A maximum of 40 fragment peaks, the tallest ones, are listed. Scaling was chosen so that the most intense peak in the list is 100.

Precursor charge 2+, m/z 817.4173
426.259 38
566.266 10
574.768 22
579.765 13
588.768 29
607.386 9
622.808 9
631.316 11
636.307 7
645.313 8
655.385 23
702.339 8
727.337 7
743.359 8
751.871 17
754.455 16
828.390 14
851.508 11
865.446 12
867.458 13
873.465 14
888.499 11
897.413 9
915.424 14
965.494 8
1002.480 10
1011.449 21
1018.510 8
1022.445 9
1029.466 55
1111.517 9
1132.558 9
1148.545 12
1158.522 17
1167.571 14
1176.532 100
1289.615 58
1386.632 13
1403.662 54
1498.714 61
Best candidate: SSSLQSHTSNFLNVL
Match probability: 99%
Modifications: none | Explained intensity: 59% | Bonds covered: 8 of 14 | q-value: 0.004 | Protein: ATP synthase subunit delta, chloroplastic (ATPD, Q9SSS9) | Protein positions: 112-126 | Protein's organism: Arabidopsis thaliana | Peptide ends: one end was not made by the enzyme
Peak assignments: 1176.532: b11; 1289.615: b12; 1029.466: b10; 1403.662: b13; 588.768: b11^2+; 1011.449: b10-H2O; 1158.522: b11-H2O; 751.871: b14^2+; 915.424: b9; 828.390: b8; 579.765: b11-H2O^2+; 1386.632: b13-NH3; 1148.545: a11; 897.413: b9-H2O; 702.339: b13^2+; 743.359: b14-NH3^2+; 645.313: b12^2+; 727.337: b7; 636.307: b12-H2O^2+

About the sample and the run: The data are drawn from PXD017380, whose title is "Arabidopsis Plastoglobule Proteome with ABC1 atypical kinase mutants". The specimen is from Arabidopsis thaliana. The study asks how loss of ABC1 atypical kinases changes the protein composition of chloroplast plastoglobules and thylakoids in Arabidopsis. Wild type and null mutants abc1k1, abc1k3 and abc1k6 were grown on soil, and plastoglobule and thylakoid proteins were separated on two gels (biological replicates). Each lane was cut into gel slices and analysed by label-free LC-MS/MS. Recorded for this sample: strain: Col-0; time: 2.5 weeks growth; medium: soil, 16 hour photoperiod. Protein cleavage by trypsin. The instrument used was Q Exactive.